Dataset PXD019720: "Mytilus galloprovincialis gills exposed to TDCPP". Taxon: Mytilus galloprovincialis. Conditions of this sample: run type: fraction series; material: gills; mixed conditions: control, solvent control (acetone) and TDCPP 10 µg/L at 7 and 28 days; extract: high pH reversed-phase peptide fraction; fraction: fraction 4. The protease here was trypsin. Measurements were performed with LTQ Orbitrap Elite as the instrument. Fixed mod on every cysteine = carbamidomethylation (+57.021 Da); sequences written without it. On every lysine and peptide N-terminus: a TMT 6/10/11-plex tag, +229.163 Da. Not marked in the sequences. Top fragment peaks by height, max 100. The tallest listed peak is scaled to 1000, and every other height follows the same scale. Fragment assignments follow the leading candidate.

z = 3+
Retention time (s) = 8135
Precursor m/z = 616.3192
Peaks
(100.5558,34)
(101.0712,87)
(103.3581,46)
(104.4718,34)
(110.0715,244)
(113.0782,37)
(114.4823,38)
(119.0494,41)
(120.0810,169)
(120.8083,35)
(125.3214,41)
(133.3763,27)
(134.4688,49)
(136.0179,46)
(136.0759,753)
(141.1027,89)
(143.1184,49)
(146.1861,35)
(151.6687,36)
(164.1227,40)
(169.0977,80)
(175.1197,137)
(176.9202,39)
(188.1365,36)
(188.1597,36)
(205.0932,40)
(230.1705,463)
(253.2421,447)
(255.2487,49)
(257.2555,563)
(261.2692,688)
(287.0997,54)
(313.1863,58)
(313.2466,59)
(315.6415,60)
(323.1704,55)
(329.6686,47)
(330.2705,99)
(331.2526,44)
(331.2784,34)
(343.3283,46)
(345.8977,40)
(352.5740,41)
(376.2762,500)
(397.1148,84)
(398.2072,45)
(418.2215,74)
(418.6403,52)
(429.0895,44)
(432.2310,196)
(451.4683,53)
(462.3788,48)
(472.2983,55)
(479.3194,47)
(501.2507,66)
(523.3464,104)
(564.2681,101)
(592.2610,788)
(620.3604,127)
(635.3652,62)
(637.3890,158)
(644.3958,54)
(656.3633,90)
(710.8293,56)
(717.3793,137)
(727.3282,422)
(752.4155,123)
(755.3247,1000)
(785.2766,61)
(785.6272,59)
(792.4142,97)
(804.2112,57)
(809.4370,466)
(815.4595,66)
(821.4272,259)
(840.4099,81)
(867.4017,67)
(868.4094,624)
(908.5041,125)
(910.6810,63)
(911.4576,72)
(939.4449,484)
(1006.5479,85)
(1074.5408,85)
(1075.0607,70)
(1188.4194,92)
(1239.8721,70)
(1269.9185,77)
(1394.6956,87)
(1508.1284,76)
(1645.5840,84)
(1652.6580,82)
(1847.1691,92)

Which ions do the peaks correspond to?
120.0810 Imm-F
136.0759 Imm-Y
230.1705 whole tag
287.0997 int GDN
376.2762 y1
432.2310 b2
523.3464 y2
564.2681 a3
592.2610 b3
620.3604 y3-NH3
637.3890 y3
727.3282 a4
752.4155 y4
755.3247 b4
792.4142 y5-NH3
809.4370 y5
840.4099 a5
868.4094 b5
908.5041 y6
911.4576 a6
939.4449 b6

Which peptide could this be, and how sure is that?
{"SDCYLAVGDNFK": 0.99}

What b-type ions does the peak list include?
b2, b3, b4, b5 and b6.